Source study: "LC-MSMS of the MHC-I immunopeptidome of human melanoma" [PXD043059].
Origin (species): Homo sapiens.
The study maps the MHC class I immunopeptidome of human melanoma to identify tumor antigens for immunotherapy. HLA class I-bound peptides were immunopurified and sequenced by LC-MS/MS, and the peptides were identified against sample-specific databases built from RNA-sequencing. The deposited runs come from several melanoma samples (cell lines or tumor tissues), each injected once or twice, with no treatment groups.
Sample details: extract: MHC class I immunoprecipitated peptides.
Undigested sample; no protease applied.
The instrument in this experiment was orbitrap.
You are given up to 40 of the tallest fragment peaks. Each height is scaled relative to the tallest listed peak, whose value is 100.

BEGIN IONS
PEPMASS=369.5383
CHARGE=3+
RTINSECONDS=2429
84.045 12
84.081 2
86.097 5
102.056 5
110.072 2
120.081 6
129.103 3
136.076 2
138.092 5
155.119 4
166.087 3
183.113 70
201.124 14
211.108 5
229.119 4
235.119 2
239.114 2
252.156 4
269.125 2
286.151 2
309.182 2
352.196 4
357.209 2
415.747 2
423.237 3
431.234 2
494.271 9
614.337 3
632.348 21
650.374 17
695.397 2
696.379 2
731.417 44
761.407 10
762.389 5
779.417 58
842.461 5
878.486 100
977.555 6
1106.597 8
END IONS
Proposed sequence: EVVERATRF - high, 99%
PTMs: none
Formula: C48H79N15O15
Calculated mass: 1105.5880 Da
Precursor error: +4.6 ppm
Share of listed intensity explained: 59%
Cleavages seen: 7 of 8
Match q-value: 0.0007
Protein: E3 ubiquitin-protein ligase HERC2 (HERC2, O95714)
Residues: 252-260
Species: Homo sapiens
Neutral mass: 1105.593 Da
Order not fixed by the main ion series: T7-R8
Interpreted peaks: 166.09 y1, 423.24 y3, 494.27 y4, 650.37 y5, 779.42 y6, 878.49 y7, 977.56 y8, 229.12 b2, 761.41 y6-H2O, 762.39 y6-NH3, 431.23 y7-NH3++, 211.11 b2-H2O, 102.06 a1, 201.12 a2, 1106.60 parent, 286.15 internal-ER, 84.05 Imm-E-H2O, 120.08 Imm-F